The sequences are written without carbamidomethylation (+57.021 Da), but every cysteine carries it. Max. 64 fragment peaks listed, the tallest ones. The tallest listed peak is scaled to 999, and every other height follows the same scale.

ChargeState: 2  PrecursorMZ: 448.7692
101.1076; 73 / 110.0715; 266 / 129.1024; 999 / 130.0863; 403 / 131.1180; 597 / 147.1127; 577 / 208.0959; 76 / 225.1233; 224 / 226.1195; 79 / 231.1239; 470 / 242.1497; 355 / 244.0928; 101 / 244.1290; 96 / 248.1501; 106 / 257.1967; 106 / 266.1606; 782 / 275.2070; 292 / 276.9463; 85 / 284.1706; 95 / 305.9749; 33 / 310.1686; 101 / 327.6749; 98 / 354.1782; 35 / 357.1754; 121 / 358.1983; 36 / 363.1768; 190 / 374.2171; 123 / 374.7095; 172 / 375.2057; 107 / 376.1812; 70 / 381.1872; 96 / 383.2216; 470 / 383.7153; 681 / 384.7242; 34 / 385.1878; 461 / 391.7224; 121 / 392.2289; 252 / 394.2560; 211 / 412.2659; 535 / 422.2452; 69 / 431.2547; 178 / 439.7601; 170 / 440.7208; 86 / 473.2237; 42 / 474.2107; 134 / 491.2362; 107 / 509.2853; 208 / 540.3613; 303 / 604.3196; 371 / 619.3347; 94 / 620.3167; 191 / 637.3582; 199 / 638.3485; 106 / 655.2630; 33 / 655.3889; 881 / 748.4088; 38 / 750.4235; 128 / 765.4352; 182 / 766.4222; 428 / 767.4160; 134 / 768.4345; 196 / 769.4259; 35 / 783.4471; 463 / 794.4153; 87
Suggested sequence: IQDKHKK
How sure: 99%
PTMs: none
Theoretical neutral mass: 895.5240 Da
Cleavages seen: 6 of 6
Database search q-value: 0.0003
From protein: Spectrin beta chain, non-erythrocytic 1 (SPTBN1, Q01082)
Residues: 1821-1827
Species: Homo sapiens
Measured neutral mass: 895.524 Da
Order taken from the database: none
Peak identities: 101.1076 is Imm-K; 110.0715 is Imm-H; 129.1024 is y1-H2O; 130.0863 is y1-NH3; 147.1127 is y1; 225.1233 is b2-NH3; 242.1497 is b2; 244.0928 is int. QD; 244.1290 is int. DK; 257.1967 is y2-H2O; 266.1606 is int. KH; 275.2070 is y2; 357.1754 is b3; 381.1872 is int. DKH; 383.2216 is y6-H2O^2+; 383.7153 is y6-NH3^2+; 392.2289 is y6^2+; 394.2560 is y3-H2O; 412.2659 is y3; 439.7601 is prec-H2O^2+; 509.2853 is int. DKHK; 540.3613 is y4; 604.3196 is b5-H2O; 655.3889 is y5; 750.4235 is b6; 765.4352 is y6-H2O; 766.4222 is y6-NH3; 783.4471 is y6

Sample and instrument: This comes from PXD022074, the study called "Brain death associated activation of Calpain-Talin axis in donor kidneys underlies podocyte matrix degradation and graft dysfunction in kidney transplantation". organism=Homo sapiens. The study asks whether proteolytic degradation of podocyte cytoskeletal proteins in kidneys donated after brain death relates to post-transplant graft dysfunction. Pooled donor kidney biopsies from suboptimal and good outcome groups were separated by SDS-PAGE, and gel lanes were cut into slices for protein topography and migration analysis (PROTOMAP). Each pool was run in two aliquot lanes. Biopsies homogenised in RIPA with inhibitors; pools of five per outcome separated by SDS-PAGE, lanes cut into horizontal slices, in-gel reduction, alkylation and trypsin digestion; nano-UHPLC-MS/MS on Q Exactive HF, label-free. Sample details: run type: fraction series; material: kidney cortex biopsy, pooled; fraction: gel slice 04. The digesting enzyme was trypsin. Data acquired on Q Exactive HF.